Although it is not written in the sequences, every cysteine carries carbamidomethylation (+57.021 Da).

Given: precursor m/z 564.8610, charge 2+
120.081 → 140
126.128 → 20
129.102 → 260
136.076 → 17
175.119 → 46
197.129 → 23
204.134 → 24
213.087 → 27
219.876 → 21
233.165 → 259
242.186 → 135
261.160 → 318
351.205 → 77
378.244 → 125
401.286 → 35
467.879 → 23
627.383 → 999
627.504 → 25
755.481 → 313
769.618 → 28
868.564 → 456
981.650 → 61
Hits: {"FLLKPEILR": "secure"}
Modifications: none | Elemental formula: C55H93N13O12 | Precursor mass error: +0.7 ppm | Bonds covered: 6 of 8 | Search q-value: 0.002 | Protein: RNA helicase (LOC118274820, A0A2H1VKS8) | Protein positions: 48-56 | Organism: Spodoptera frugiperda | Neutral mass: 1127.707 Da | Termini: one end was not made by the enzyme | Order not shown by the fragments: P5-E6
Marked peaks:
120.081 → 140 imm(F)
126.128 → 20 ?
129.102 → 260 ?
136.076 → 17 ?
175.119 → 46 y1
197.129 → 23 ?
204.134 → 24 ?
213.087 → 27 ?
219.876 → 21 ?
233.165 → 259 a2
242.186 → 135 int. LK
261.160 → 318 b2
351.205 → 77 ?
378.244 → 125 y6++
401.286 → 35 y3
467.879 → 23 ?
627.383 → 999 y5
627.504 → 25 ?
755.481 → 313 y6
769.618 → 28 ?
868.564 → 456 y7
981.650 → 61 y8

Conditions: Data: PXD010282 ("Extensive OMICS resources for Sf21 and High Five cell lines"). The study covers Spodoptera frugiperda and Trichoplusia ni. Sample details: strain: High Five; material: cells; extract: tryptic peptides, high pH reversed-phase prefractionated; method: MaxQuant Andromeda peak list, HCD FTMS. Digestion: trypsin. Fragments with a clear isotope pattern were recalculated as singly charged ions.